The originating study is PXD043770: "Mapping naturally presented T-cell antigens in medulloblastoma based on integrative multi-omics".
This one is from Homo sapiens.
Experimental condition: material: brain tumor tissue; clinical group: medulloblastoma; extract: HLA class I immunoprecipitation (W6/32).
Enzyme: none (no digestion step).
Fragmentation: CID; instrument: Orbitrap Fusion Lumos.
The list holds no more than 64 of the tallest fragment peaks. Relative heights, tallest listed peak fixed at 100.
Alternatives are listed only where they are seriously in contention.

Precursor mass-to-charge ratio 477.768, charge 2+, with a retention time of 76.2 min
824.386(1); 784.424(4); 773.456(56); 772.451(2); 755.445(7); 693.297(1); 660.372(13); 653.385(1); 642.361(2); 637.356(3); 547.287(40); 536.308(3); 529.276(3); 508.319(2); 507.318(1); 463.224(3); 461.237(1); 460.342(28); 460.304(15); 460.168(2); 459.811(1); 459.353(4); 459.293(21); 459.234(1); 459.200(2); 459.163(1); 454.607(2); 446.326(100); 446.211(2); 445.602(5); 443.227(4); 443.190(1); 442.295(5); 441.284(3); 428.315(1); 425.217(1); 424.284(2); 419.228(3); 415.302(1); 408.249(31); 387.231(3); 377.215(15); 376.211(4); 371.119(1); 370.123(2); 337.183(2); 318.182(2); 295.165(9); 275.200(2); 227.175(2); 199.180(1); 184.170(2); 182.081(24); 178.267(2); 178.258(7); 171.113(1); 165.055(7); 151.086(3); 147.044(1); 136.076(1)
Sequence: AVFTGALIY (almost certain, 99%)
Modified residues: none | Elemental formula: C47H71N9O12 | Calculated mass: 953.5222 Da | Explained intensity: 43% | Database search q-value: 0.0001 | From protein: Epithelial membrane protein 3 (EMP3, P54852) | Observed mass: 953.521 Da
Interpreted peaks:
  773.456 b8
  547.287 b6
  408.249 y3
  182.081 y1
  660.372 b7
  295.165 y2
  755.445 b8-H2O
  784.424 y7
  637.356 y6
  419.228 b4
  529.276 b6-H2O
  536.308 y5
  227.175 internal LI
  642.361 b7-H2O
  318.182 b3
  136.076 imm Y
  199.180 internal LI-CO
  171.113 b2